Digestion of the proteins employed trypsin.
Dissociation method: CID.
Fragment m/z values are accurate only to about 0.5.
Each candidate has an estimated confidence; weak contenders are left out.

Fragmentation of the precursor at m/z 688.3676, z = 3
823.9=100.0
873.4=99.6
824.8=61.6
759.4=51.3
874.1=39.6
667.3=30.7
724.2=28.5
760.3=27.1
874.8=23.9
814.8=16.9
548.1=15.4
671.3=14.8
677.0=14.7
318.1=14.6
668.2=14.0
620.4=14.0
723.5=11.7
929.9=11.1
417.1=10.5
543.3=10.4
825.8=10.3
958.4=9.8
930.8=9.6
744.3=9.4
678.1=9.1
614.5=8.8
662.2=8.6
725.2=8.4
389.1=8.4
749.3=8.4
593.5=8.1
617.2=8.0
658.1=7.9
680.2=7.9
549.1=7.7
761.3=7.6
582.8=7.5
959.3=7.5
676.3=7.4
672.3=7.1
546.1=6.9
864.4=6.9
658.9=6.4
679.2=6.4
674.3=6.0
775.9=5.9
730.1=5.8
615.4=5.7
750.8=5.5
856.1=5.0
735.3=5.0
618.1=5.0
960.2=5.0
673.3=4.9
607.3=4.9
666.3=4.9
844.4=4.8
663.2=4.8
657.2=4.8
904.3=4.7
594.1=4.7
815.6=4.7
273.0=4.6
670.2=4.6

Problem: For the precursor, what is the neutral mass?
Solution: It is 2062.081 Da, since (m/z − 1.00728) × 3 gives that value.

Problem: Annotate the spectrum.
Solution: 548.1 is y(5), 543.3 is y(10)(2+), 593.5 is y(11)(2+) +T, 667.3 is y(12)(2+) +M[+15.9949], 724.2 is y(13)(2+) +L, 759.4 is y(14)(2+) +A, 823.9 is y(15)(2+) +E, 873.4 is y(16)(2+) +V, 929.9 is y(17)(2+) +I, 620.4 is y(17)(3+), 958.4 is y(18)(2+) +G, 318.1 is b(3) +FGI, 417.1 is b(4) +V, 546.1 is b(5) +E, 617.2 is b(6) +A, 844.4 is b(16)(2+), 814.8 is y(15)-18(2+), 749.3 is b(14)-18(2+), 389.1 is a(4)

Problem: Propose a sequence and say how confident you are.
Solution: FGIVEALM[+15.9949]TTVHSITATQK
Confidence: 99%
Alternative assignments: -

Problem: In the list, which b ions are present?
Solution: b3, b4, b5, b6 and b16.